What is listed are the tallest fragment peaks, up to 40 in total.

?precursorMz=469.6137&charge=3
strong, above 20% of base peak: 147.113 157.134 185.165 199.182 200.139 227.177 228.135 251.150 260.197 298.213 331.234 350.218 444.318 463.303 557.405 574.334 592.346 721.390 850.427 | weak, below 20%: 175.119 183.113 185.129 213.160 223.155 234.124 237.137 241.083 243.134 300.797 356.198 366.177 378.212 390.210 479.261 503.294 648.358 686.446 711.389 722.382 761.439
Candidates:
1. LHVLEEELLALK, 99%
Mods: none
Elemental formula: C65H111N15O19
Precursor mass error: +0.9 ppm
Share of listed intensity explained: 78%
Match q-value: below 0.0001
Protein's organism: Rattus norvegicus
Neutral mass: 1405.819 Da
Order not shown by the fragments: L1-H2
Peaks accounted for: 147.113 -> y1, 260.197 -> y2, 331.234 -> y3, 444.318 -> y4, 557.405 -> y5, 686.446 -> y6, 251.150 -> b2, 350.218 -> b3, 463.303 -> b4, 592.346 -> b5, 721.390 -> b6, 850.427 -> b7, 574.334 -> b5-H2O, 223.155 -> a2, 157.134 -> int LA-CO, 185.129 -> int LA, 185.165 -> int VL-CO, 199.182 -> int LL-CO, 213.160 -> int VL, 227.177 -> int LL, 237.137 -> int HV, 243.134 -> int LE, 298.213 -> int LLA, 479.261 -> int HVLE

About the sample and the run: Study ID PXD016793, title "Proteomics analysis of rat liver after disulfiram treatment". Organism of origin: Rattus norvegicus. The sample: strain: Sprague-Dawley; material: liver; treatment: disulfiram; dose: 100 mg/kg body weight; medium: standard diet; time: 12 weeks. The proteins were cleaved with trypsin. Spectra were acquired by HCD fragmentation; the instrument was Q Exactive.